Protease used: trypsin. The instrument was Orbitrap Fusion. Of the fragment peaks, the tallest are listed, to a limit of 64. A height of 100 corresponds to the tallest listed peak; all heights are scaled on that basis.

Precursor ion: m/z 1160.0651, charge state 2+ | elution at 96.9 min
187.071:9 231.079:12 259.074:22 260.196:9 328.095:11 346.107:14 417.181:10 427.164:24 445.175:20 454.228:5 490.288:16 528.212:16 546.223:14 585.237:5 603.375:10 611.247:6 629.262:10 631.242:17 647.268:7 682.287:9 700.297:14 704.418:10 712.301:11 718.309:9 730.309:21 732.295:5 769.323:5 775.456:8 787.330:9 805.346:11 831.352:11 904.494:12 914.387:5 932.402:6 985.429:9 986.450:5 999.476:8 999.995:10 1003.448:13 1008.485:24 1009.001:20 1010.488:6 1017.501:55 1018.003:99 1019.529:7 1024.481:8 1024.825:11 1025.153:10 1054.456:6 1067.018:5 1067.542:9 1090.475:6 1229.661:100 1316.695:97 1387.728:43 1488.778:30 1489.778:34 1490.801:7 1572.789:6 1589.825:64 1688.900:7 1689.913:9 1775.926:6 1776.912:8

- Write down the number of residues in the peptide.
  The peptide has 22 residues.

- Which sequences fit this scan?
  GEVPC(cm)SVTTASPLDEATLTELK
Match probability: 0.99
Alternative assignments: none close

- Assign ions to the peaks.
  260.196 is y2 | 490.288 is y4 | 603.375 is y5 | 704.418 is y6 | 775.456 is y7 | 904.494 is y8 | 1019.529 is y9 | 1229.661 is y11 | 1316.695 is y12 | 1387.728 is y13 | 1488.778 is y14 | 1589.825 is y15 | 1688.900 is y16 | 1775.926 is y17 | 1017.501 is y19^2 | 187.071 is b2 | 631.242 is b6 | 730.309 is b7 | 831.352 is b8 | 932.402 is b9 | 1003.448 is b10 | 1090.475 is b11 | 1572.789 is y15-17 | 1008.485 is y19-18^2 | 712.301 is b7-18 | 914.387 is b9-18 | 985.429 is b10-18 | 231.079 is internal PC(cm)-28 | 259.074 is internal PC(cm) | 328.095 is internal PC(cm)S-18 | 346.107 is internal PC(cm)S | 445.175 is internal VPC(cm)S | 546.223 is internal PC(cm)SVT | 647.268 is internal PC(cm)SVTT | 1018.003 is y19^2+i | 1489.778 is y14+i | 1689.913 is y16+i

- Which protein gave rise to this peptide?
  ATP synthase peripheral stalk subunit OSCP, mitochondrial (ATP5PO, Q2EN81), residues 137 to 158; the same sequence is also encoded elsewhere (other genes: 4).

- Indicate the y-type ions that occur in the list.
  y2, y4, y5, y6, y7, y8, y9, y11, y12, y13, y14, y15, y16, y17 and y19.

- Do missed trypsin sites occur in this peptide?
  No.

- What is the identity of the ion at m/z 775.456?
  That's y7 at m/z 775.456, in other words the last 7 residues (ATLTELK), charge 1+.